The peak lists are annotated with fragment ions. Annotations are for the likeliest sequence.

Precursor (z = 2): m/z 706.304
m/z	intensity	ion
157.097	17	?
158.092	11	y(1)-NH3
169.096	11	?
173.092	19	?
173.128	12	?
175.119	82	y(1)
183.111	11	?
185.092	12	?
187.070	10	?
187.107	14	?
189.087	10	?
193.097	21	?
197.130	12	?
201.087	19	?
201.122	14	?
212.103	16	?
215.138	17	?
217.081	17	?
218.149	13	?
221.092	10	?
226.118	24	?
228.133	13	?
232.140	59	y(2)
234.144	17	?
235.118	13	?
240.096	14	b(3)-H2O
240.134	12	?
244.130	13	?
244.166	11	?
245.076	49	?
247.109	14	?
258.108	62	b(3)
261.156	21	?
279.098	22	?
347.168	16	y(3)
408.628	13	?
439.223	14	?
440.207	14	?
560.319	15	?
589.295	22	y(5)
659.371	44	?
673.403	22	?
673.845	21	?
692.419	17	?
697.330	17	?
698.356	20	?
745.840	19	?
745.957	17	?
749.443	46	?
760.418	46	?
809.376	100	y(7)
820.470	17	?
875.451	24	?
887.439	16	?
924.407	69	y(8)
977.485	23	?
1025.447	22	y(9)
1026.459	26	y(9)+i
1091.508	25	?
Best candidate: AADETDGYELDGR, 99%
Mods: none | Formula: C57H86N16O26 | Matched intensity: 35% | Precursor neutral mass: 1410.593 Da

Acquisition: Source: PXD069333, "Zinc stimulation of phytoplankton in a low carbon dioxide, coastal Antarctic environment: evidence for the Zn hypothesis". The proteins were cleaved with trypsin. The spectra were recorded on Orbitrap Fusion.